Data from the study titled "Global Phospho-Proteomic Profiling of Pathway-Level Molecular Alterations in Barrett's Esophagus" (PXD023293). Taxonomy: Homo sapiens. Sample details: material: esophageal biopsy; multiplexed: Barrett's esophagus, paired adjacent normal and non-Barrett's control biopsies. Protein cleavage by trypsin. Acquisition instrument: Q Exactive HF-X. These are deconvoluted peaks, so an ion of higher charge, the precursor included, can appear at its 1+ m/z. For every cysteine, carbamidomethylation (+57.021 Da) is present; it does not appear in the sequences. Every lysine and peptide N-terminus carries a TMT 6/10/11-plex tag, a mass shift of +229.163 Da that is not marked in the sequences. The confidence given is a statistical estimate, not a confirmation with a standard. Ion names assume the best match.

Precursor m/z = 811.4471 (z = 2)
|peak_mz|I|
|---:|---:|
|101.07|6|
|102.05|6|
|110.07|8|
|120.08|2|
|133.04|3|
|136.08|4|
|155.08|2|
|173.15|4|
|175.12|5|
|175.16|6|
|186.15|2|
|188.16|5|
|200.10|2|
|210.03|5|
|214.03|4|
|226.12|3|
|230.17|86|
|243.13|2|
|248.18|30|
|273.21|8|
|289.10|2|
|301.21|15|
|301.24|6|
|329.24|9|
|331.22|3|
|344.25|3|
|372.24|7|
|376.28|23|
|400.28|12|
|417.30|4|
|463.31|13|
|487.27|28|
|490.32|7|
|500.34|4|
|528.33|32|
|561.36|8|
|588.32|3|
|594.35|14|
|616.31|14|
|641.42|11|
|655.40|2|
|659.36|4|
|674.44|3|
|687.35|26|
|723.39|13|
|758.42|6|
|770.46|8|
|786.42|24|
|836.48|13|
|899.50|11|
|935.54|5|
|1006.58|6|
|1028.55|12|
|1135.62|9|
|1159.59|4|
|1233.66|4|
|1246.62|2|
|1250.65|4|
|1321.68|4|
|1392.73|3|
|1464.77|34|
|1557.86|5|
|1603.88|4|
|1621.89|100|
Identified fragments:
376.28: y1 +K
463.31: y2 +S
594.35: y3 +M
723.39: y4 +E
836.48: y5 +I
935.54: y6 +V
1006.58: y7 +A
1135.62: y8 +E
1250.65: y9 +D
1321.68: y10 +A
301.21: b1 +A
372.24: b2 +A
487.27: b3 +D
616.31: b4 +E
687.35: b5 +A
786.42: b6 +V
899.50: b7 +I
1028.55: b8 +E
1159.59: b9 +M
1246.62: b10 +S
273.21: a1
344.25: a2
588.32: a4
659.36: a5
758.42: a6
1621.89: precursor
102.05: imm(E)
230.17: tag ion
Candidate: AADEAVIEMSK, 0.99
PTMs: only the fixed ones; Matched intensity: 64%; Cleavages seen: 10 of 10; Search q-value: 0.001; Protein match: Calcium-activated chloride channel regulator 4 (CLCA4, Q14CN2); Neutral mass: 1620.880 Da